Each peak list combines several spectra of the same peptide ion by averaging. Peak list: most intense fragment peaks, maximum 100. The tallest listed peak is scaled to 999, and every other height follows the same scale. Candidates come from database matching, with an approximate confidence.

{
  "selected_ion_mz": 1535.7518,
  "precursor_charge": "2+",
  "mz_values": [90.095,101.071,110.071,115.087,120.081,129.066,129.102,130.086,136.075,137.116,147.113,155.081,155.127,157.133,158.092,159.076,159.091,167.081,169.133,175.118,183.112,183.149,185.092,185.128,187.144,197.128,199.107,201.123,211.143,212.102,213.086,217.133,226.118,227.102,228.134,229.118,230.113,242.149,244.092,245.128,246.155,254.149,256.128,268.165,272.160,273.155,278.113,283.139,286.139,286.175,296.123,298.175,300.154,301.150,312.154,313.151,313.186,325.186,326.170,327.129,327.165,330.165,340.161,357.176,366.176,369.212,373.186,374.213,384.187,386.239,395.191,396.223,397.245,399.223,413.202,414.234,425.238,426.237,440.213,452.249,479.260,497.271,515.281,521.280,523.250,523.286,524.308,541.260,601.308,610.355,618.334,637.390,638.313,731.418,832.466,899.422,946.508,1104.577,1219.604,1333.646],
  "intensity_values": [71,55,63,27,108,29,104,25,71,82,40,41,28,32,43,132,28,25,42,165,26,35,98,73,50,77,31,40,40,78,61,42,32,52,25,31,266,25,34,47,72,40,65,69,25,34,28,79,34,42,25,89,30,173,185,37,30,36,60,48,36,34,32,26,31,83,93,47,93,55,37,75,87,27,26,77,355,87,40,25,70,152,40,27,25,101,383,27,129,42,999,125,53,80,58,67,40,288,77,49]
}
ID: TGAALTLDGATFSSETTLNN[+0.9840]GTNTIPFQAR (98%)
Mods: deamidation on N20
Calculated monoisotopic mass: 3069.4891 Da
Matched intensity: 57%
Taxon: Escherichia coli
Annotation:
101.071 → Q immonium
120.081 → F immonium
129.066 → GA internal
157.133 → AL-CO internal
158.092 → y1-NH3
159.076 → b2
175.118 → y1
183.149 → IP-CO internal
185.128 → AL internal
201.123 → LD-CO internal
211.143 → IP internal
212.102 → b3-H2O
217.133 → PF-CO internal
228.134 → LN internal
229.118 → LD internal
230.113 → b3
244.092 → DGA internal
245.128 → PF internal
246.155 → y2
268.165 → ALT-H2O internal
273.155 → a4
283.139 → b4-H2O
286.139 → LDG internal
286.175 → ALT internal
301.150 → b4
312.154 → TLD-H2O internal
313.186 → GAAL internal
330.165 → TLD internal
357.176 → LDGA internal
373.186 → PFQ internal
374.213 → y3
386.239 → a5
396.223 → b5-H2O
414.234 → b5
426.237 → NTIP internal
497.271 → b6-H2O
515.281 → b6
521.280 → y4
601.308 → y5-NH3
610.355 → b7-H2O
618.334 → y5
731.418 → y6
832.466 → y7
946.508 → y8
1104.577 → y10
1219.604 → y11
1333.646 → y12

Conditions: The sample analysed here came from Escherichia coli. MS/MS fragmentation: HCD.